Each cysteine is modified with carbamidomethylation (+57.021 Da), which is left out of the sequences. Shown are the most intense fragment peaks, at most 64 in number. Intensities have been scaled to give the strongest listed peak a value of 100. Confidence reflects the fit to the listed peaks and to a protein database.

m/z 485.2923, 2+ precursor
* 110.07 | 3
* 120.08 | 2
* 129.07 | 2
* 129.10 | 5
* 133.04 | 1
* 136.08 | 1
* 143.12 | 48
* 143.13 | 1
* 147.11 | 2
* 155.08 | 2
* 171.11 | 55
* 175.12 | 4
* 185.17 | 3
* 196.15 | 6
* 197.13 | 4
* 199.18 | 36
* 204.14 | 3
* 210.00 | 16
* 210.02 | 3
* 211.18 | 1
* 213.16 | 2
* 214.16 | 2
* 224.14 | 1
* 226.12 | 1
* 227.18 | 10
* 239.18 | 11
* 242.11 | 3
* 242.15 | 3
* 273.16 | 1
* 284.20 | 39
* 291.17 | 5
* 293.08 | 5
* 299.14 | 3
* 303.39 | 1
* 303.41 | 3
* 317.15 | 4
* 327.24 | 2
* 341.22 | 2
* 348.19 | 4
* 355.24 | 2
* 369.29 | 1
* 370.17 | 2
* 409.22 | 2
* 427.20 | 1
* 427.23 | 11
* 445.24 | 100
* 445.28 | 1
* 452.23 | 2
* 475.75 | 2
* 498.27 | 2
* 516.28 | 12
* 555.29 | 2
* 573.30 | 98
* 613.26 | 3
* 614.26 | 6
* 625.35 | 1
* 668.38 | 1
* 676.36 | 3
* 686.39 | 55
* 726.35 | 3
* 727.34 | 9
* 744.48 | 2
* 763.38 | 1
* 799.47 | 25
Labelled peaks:
129.07 → internal GA
129.10 → y1-H2O
143.12 → a2
147.11 → y1
155.08 → internal PG
171.11 → b2
185.17 → internal VI-CO
199.18 → internal II-CO
204.14 → y2
213.16 → internal VI
226.12 → internal GAP
227.18 → internal II
242.11 → internal PGS
242.15 → internal IGA
273.16 → y3-H2O
284.20 → b3
291.17 → y3
299.14 → internal PGSG
348.19 → y4
355.24 → internal IIGA
427.23 → y5-H2O
445.24 → y5
498.27 → y6-H2O
516.28 → y6
555.29 → y7-H2O
573.30 → y7
668.38 → y8-H2O
686.39 → y8
799.47 → y9
Rank 1: AVIIGAPGSGK (99%)
Error: +4.7 ppm; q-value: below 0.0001; Precursor neutral mass: 968.570 Da; Residues the ladder does not order: A1-V2

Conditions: The sample was obtained from Drosophila melanogaster. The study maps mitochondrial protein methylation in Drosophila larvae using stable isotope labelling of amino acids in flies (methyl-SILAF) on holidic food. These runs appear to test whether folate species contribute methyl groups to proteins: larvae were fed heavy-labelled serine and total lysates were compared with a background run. Peptides were produced with trypsin as the protease. These are HCD spectra.